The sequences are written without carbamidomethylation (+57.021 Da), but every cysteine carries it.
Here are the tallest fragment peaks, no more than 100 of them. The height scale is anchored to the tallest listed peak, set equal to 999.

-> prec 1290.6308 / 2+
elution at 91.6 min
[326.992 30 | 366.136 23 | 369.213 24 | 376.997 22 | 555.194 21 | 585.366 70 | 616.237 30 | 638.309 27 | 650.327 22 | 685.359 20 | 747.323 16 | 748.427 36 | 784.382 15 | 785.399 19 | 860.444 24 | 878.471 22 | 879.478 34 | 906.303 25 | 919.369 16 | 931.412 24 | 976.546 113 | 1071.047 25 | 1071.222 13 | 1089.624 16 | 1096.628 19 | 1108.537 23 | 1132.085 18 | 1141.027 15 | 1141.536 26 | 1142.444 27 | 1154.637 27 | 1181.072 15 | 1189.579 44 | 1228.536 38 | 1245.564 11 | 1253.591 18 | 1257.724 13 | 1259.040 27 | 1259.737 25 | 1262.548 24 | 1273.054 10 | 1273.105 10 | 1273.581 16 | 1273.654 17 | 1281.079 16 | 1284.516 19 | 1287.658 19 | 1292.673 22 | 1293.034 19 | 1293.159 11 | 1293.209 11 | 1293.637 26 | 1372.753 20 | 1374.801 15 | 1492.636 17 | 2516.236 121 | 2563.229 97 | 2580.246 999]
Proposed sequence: TTYFGTIM[Oxidation]MM[Oxidation]NPALVEYPISLR, probability 0.50 / TTYFGTIM[Oxidation]M[Oxidation]MNPALVEYPISLR, probability 0.35 / TTYFGTIMM[Oxidation]M[Oxidation]NPALVEYPISLR, probability 0.05
Too few site-determining ions to place the modification firmly.
Observed mass: 2579.247 Da
Peak labels (top candidate): {"y5+": 585.37, "y6+": 748.43, "y8+": 976.55, "y9+": 1089.62, "y11+": 1257.72, "y20++": 1189.58, "b7+": 784.38, "b8+": 931.41, "y7-NH3+": 860.44, "y20-NH3++": 1181.07, "parent+": 2580.25}

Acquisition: Enzyme used for proteolysis: trypsin. MS/MS acquired on timsTOF Pro.